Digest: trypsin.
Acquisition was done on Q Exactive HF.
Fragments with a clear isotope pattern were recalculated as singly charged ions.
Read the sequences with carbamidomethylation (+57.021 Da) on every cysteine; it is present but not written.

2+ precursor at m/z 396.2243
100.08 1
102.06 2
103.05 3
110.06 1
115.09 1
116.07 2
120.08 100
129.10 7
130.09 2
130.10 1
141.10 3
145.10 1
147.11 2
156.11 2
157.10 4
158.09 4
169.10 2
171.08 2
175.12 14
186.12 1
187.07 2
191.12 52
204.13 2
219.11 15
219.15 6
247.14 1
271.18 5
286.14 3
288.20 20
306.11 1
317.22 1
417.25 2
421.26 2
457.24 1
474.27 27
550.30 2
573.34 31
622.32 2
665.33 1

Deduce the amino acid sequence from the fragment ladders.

The precursor ion at m/z 396.2243 carries charge 2+, so its neutral mass is 790.434 Da.

y series | from C-terminus | start H2O + H+ (19.018):
y1 175.12: +156.10 = R
y2 288.20: +113.08 = L/I
y3 417.25: +129.05 = E
y4 474.27: +57.02 = G
y5 573.34: +99.07 = V
From the end of the y ladder to the whole peptide (MH+): 218.10 = a gap that could be A + F

Sequence with mass gaps: (218.10 Da)VGELR. Mass does not tell L from I, so L stands for either.

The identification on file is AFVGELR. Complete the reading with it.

218.10 = AF (calculated 218.106)
Calculated mass 790.434 Da; observed 790.434 Da.

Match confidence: 99%
Fragment assignments:
| m/z | ion |
|---|---|
| 120.08 | Imm-F |
| 191.12 | a2 |
| 573.34 | y5 |
| 474.27 | y4 |
| 288.20 | y2 |
| 219.11 | b2 |
| 175.12 | y1 |
| 129.10 | int(VG-CO) |
| 219.15 | int(FV-CO) |
| 271.18 | y2-NH3 |
| 158.09 | y1-NH3 |
| 157.10 | int(VG) |
| 286.14 | int(VGE) |
| 417.25 | y3 |
| 102.06 | Imm-E |
| 187.07 | int(GE) |
| 457.24 | y4-NH3 |
| 247.14 | int(FV) |